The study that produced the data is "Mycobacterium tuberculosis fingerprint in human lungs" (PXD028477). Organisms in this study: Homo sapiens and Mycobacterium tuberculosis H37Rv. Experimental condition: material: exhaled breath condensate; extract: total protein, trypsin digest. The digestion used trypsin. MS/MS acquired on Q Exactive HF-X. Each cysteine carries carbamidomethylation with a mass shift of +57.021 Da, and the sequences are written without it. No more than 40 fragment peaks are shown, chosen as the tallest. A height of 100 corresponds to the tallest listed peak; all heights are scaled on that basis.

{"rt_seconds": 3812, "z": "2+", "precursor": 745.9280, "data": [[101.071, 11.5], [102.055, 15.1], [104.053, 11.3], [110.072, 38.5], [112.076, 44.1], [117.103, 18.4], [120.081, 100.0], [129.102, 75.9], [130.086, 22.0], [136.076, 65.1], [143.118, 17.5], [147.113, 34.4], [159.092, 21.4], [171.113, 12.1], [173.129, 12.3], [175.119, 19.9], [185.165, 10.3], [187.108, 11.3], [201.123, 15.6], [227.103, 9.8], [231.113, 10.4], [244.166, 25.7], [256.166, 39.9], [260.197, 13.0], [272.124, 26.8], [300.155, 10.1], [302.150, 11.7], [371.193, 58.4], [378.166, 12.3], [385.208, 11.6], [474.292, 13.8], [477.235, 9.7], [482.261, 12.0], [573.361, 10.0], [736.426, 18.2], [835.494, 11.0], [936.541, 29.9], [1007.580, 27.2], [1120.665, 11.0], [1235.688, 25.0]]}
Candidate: VK(+27.99)DLATVYVDVLK
How sure: 65%
Competing matches: (+27.99)-VKDLATVYVDVLK (25%)
From protein: Apolipoprotein A-I (APOA1, P02647)
Residues: 35-47
Organism: Homo sapiens
Fragment assignments under the best match: 129.102 y1-H2O, 136.076 imm(Y), 371.193 b3, 256.166 b2, 147.113 y1, 936.541 y8, 1007.580 y9, 1235.688 y11, 130.086 y1-NH3, 736.426 y6, 474.292 y4, 260.197 y2, 378.166 int(YVD), 385.208 int(K(+27.99)DL), 835.494 y7, 1120.665 y10, 300.155 int(DLA), 573.361 y5, 477.235 int(VYVD)